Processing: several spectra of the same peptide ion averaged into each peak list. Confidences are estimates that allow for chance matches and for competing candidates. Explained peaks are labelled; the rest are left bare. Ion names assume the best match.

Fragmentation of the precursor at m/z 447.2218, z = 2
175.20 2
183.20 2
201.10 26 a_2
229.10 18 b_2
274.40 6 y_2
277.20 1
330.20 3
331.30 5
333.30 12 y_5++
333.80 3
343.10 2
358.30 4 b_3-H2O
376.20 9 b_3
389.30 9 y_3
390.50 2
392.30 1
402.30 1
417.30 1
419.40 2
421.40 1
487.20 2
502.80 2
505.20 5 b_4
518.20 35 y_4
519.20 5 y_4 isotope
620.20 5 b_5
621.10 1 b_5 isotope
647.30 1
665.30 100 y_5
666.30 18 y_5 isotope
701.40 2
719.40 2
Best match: DLFEDVR
Posterior probability: 99%
Not ruled out: n/a
PTMs: none | Monoisotopic mass: 892.4290 Da | Protein: L-threonine dehydratase biosynthetic IlvA (ilvA, P04968) | Protein positions: 276-282

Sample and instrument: Biological source: Escherichia coli. Note that fragmentation was by CID. MS2 resolution: low (0.5 m/z tolerance).